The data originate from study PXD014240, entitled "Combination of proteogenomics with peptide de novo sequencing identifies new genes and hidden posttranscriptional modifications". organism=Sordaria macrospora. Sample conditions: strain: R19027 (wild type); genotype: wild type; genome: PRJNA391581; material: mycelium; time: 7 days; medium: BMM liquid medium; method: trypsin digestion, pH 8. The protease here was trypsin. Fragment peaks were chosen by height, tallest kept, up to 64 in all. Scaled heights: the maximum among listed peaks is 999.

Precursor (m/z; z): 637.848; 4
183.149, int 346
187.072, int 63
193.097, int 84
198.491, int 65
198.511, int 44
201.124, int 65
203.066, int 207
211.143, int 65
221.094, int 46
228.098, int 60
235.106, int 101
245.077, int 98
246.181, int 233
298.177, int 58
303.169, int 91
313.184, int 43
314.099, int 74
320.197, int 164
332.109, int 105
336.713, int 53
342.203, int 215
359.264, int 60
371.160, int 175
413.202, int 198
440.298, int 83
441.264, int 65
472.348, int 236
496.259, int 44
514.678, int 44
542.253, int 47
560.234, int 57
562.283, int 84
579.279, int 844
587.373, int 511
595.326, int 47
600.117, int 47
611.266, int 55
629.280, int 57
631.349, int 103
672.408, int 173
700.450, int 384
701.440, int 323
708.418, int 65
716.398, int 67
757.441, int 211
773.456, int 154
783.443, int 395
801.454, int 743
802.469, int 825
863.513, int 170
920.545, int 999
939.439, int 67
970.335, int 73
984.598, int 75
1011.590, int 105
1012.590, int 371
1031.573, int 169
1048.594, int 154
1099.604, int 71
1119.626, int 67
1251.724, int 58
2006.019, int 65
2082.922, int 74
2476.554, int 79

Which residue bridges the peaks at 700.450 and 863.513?
The spacing of 163.063 matches tyrosine (Y), whose residue mass is 163.063.

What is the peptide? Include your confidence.
* AVLRPYTPISDESAQGYIDLLVK	0.99

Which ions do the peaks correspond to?
183.149 internal PI-CO, 201.124 internal IS, 203.066 internal SD, 211.143 internal PI, 245.077 internal DE, 246.181 y2+, 298.177 internal PIS, 314.099 internal SDE-H2O, 332.109 internal SDE, 342.203 b6-NH3++, 359.264 y3+, 413.202 internal PISD, 440.298 b4+, 441.264 internal DLLV, 472.348 y4+, 587.373 y5+, 595.326 y11-NH3++, 700.450 y6+, 773.456 a7+, 783.443 b7-H2O+, 801.454 b7+, 863.513 y7+, 920.545 y8+, 1011.590 b9+, 1031.573 y9-NH3+, 1048.594 y9+, 1119.626 y10+

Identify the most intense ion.
At m/z 920.545 the ion is y8+, which denotes the last 8 residues (GYIDLLVK), charge 1+.

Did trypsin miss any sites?
No, none.